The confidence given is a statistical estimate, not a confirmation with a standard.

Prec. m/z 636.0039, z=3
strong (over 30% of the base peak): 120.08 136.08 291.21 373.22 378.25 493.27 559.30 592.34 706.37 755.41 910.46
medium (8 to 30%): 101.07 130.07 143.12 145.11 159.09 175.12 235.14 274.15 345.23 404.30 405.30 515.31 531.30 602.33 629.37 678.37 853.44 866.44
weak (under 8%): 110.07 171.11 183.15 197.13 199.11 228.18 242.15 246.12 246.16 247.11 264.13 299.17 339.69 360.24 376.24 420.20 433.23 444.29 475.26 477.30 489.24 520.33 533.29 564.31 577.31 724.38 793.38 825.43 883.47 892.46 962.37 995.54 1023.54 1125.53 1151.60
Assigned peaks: 101.07 (Q immonium); 120.08 (F immonium); 136.08 (Y immonium); 143.12 (GL-CO internal); 145.11 (tag ion); 159.09 (W immonium); 171.11 (GL internal); 242.15 (LQ internal); 246.16 (a1); 274.15 (b1); 291.21 (y1); 299.17 (GLQ internal); 345.23 (a2); 360.24 (y2-H2O); 373.22 (b2); 378.25 (y2); 433.23 (y6-H2O++); 475.26 (y3-H2O); 493.27 (y3); 531.30 (a3); 559.30 (b3); 592.34 (y4); 678.37 (a4); 706.37 (b4); 755.41 (y5); 853.44 (b5); 866.44 (y6-NH3); 883.47 (y6); 910.46 (b6); 995.54 (a7); 1023.54 (b7); 1151.60 (b8)
Matches:
1) [+144.1021]-EVWFFGLQYVDSK[+144.1021], 99%
Formula: C87[13C]6H132N18[15N]2O23; Explained intensity: 79%; Organism: Mus musculus; Observed mass: 1904.990 Da; Order not shown by the fragments: none

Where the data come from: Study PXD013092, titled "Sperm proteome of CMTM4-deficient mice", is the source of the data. The sample was prepared from Mus musculus. Recorded for this sample: material: sperm; itraq mix: Cmtm4 knockout and wild type. Digest: trypsin. Source instrument: Q Exactive.